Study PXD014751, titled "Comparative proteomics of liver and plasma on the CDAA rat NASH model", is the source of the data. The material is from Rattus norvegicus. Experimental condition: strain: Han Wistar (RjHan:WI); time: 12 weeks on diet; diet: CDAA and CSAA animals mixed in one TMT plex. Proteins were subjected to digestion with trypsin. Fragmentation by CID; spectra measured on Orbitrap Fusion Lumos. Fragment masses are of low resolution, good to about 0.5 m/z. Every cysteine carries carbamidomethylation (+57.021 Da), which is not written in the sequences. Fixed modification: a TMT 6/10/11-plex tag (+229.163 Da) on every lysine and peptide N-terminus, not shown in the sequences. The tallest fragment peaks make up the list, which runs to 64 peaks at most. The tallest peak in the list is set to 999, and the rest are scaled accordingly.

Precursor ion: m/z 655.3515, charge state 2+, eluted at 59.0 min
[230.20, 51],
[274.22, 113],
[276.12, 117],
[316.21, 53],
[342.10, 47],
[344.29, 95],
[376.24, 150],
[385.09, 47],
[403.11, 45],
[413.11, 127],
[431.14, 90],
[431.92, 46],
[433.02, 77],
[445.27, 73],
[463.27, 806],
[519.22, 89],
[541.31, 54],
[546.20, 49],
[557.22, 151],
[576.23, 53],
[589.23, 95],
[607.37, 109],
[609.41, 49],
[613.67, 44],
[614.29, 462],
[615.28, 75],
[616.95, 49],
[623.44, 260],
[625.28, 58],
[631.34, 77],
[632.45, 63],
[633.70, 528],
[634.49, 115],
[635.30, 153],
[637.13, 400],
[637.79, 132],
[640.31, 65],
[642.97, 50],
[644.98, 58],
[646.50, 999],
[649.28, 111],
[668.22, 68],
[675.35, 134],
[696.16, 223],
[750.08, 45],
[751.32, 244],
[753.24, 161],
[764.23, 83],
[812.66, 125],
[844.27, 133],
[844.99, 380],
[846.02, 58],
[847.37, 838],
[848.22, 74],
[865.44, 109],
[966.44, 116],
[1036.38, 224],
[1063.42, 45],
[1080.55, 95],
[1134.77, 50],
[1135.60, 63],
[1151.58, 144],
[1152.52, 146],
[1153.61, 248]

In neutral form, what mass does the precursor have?
Computed: 1308.688 Da. Method: (m/z − 1.00728) × 2.

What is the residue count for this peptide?
8 residues long.

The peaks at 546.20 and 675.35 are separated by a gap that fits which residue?
Between the peaks lies a gap of 129.15, matching glutamate (E), for which the residue mass is 129.04.

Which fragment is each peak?
a1 316.21
b1 344.29
y1 376.24
y2 463.27
b3 546.20
y4 635.30
p-18^2 646.50
b4 675.35
y5 764.23
b6 847.37
b6 iso1 848.22
y6 865.44
y7 966.44

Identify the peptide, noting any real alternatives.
{"NTTEGDSK": "99%"}

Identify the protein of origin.
Condensin complex subunit 1 (Ncapd2, A6ILS7), residues 894 to 901.